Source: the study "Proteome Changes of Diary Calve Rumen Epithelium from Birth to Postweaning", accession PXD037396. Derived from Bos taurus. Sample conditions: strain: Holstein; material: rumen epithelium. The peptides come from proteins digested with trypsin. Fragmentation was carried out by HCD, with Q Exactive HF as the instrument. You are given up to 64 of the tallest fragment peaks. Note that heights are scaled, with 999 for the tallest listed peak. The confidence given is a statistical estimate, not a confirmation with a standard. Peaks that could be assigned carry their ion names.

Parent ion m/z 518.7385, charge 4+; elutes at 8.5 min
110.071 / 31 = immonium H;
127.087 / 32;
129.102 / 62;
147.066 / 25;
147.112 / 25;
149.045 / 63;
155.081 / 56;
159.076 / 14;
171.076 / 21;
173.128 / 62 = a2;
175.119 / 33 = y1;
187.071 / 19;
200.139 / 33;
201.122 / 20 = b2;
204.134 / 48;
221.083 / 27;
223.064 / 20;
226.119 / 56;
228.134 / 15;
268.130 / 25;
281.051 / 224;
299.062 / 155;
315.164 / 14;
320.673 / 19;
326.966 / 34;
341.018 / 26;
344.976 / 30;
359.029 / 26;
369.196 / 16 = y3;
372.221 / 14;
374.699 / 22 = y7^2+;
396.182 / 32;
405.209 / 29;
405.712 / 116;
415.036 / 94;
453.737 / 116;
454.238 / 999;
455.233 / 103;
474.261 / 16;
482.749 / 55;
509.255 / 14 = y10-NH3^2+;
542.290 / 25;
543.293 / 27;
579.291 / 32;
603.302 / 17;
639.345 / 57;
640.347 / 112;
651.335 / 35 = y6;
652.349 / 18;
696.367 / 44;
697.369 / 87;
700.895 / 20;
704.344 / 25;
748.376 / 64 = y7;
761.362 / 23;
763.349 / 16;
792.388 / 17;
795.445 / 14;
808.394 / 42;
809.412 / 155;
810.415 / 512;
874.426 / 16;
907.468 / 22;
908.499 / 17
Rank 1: TVASHEEM(+15.99)HNTAPPGQGHR
Confidence: 25%
Observed mass: 2070.925 Da